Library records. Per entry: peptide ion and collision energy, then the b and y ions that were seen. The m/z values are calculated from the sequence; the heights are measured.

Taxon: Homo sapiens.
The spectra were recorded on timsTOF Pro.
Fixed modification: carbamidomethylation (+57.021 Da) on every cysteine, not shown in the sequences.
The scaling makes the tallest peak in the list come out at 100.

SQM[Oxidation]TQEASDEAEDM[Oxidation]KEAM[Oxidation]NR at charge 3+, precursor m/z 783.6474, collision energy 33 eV
289.162 = 17 <y2>
363.133 = 32 <b3>
436.197 = 30 <y3>
456.207 = 100 <y7^2>
464.181 = 31 <b4>
507.234 = 60 <y4>
513.721 = 28 <y8^2>
592.240 = 46 <b5>
613.761 = 64 <y10^2>
636.277 = 51 <y5>
678.282 = 27 <y11^2>
721.282 = 7 <b6>
735.795 = 31 <y12^2>
764.372 = 63 <y6>
779.311 = 6 <y13^2>
792.319 = 21 <b7>
814.830 = 17 <y14^2>
879.351 = 45 <b8>
943.381 = 47 <y16^2>
993.904 = 27 <y17^2>
994.378 = 13 <b9>
1067.422 = 34 <y18^2>
1123.421 = 29 <b10>
1155.477 = 24 <y9>
1226.514 = 13 <y10>

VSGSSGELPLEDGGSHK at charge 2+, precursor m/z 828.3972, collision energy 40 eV
244.129 = 21 <b3>
284.172 = 36 <y2>
331.161 = 15 <b4>
371.204 = 20 <y3>
418.193 = 11 <b5>
428.225 = 12 <y4>
475.215 = 23 <b6>
485.247 = 30 <y5>
600.274 = 17 <y6>
604.257 = 27 <b7>
717.341 = 22 <b8>
729.316 = 14 <y7>
814.394 = 13 <b9>
842.400 = 7 <y8>
927.478 = 11 <b10>
939.453 = 100 <y9>
1052.537 = 15 <y10>
1056.521 = 10 <b11>
1181.580 = 3 <y11>
1238.601 = 23 <y12>
1325.633 = 7 <y13>
1412.665 = 3 <y14>
1556.719 = 3 <y16>

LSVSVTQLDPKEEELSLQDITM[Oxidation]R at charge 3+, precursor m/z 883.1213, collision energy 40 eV
300.192 = 41 <b3>
322.154 = 22 <y2>
387.224 = 29 <b4>
390.189 = 4 <y6^2>
423.202 = 51 <y3>
446.731 = 39 <y7^2>
486.292 = 27 <b5>
490.247 = 20 <y8^2>
536.286 = 36 <y4>
546.790 = 17 <y9^2>
587.340 = 22 <b6>
651.313 = 83 <y5>
715.398 = 30 <b7>
740.353 = 19 <y12^2>
778.396 = 29 <b14^2>
779.372 = 100 <y6>
804.401 = 13 <y13^2>
828.483 = 36 <b8>
834.938 = 16 <b15^2>
852.927 = 57 <y14^2>
878.454 = 23 <b16^2>
892.456 = 31 <y7>
910.441 = 32 <y15^2>
934.996 = 23 <b17^2>
943.509 = 24 <b9>
966.983 = 24 <y16^2>
979.488 = 48 <y8>
999.026 = 19 <b18^2>
1031.012 = 24 <y17^2>
1056.539 = 38 <b19^2>
1081.536 = 71 <y18^2>
1092.572 = 21 <y9>
1113.081 = 30 <b20^2>
1131.070 = 27 <y19^2>
1174.586 = 49 <y20^2>
1221.614 = 17 <y10>
1224.120 = 5 <y21^2>
1267.636 = 22 <y22^2>
1350.657 = 4 <y11>
1426.742 = 22 <b13>
1479.700 = 17 <y12>
1555.785 = 4 <b14>

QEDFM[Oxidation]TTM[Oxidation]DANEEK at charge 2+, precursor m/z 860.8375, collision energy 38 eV
258.108 = 91 <b2>
373.135 = 91 <b3>
405.198 = 89 <y3>
519.241 = 19 <y4>
590.278 = 89 <y5>
667.239 = 60 <b5>
768.287 = 81 <b6>
852.340 = 44 <y7>
953.388 = 84 <y8>
1016.370 = 18 <b8>
1054.436 = 65 <y9>
1131.397 = 100 <b9>
1201.471 = 70 <y10>

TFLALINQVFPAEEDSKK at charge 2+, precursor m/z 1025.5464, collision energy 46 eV
249.123 = 36 <b2>
275.208 = 39 <y2>
362.207 = 47 <b3>
362.240 = 27 <y3>
433.245 = 100 <b4>
477.267 = 13 <y4>
546.329 = 100 <b5>
606.309 = 15 <y5>
659.413 = 40 <b6>
735.352 = 11 <y6>
773.456 = 34 <b7>
806.389 = 10 <y7>
901.514 = 9 <b8>
903.442 = 32 <y8>
1000.583 = 20 <b9>
1050.510 = 47 <y9>
1147.651 = 23 <b10>
1149.579 = 23 <y10>
1277.637 = 11 <y11>
1315.741 = 24 <b12>
1391.680 = 25 <y12>
1504.764 = 24 <y13>
1617.848 = 18 <y14>
1688.885 = 19 <y15>

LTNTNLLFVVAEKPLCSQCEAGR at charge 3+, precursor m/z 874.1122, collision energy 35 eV
303.178 = 33 <y3>
329.182 = 24 <b3>
430.230 = 34 <b4>
484.190 = 42 <y8^2>
544.273 = 33 <b5>
589.258 = 30 <y10^2>
592.251 = 22 <y5>
653.306 = 27 <y11^2>
657.357 = 33 <b6>
717.827 = 30 <y12^2>
720.309 = 26 <y6>
722.414 = 35 <b13^2>
753.345 = 22 <y13^2>
770.441 = 27 <b7>
802.880 = 40 <y14^2>
807.341 = 10 <y7>
852.414 = 27 <y15^2>
917.509 = 16 <b8>
925.948 = 35 <y16^2>
967.372 = 17 <y8>
982.490 = 47 <y17^2>
1016.578 = 5 <b9>
1039.032 = 33 <y18^2>
1080.456 = 17 <y9>
1096.054 = 28 <y19^2>
1146.577 = 24 <y20^2>
1177.509 = 16 <y10>
1195.098 = 36 <b21^2>
1203.599 = 100 <y21^2>
1223.609 = 18 <b22^2>
1254.123 = 23 <y22^2>
1305.604 = 18 <y11>

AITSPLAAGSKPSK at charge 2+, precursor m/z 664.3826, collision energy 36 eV
286.176 = 56 <b3>
331.198 = 50 <y3>
373.208 = 32 <b4>
459.293 = 39 <y4>
470.261 = 27 <b5>
546.325 = 47 <y5>
583.345 = 53 <b6>
603.346 = 69 <y6>
654.382 = 34 <b7>
674.383 = 100 <y7>
745.420 = 59 <y8>
858.504 = 38 <y9>
955.557 = 57 <y10>
1042.589 = 23 <y11>
1143.637 = 44 <y12>

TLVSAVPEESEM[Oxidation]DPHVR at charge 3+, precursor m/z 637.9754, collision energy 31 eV
215.139 = 30 <b2>
274.187 = 18 <y2>
314.207 = 22 <b3>
401.239 = 15 <b4>
472.277 = 21 <b5>
508.299 = 68 <y4>
571.345 = 11 <b6>
622.764 = 17 <y10^2>
623.326 = 31 <y5>
671.291 = 100 <y11^2>
720.825 = 29 <y12^2>
756.343 = 23 <y13^2>
770.361 = 12 <y6>
799.859 = 50 <y14^2>
849.394 = 25 <y15^2>
899.404 = 20 <y7>
986.436 = 24 <y8>
1115.479 = 12 <y9>
1244.521 = 10 <y10>
1341.574 = 10 <y11>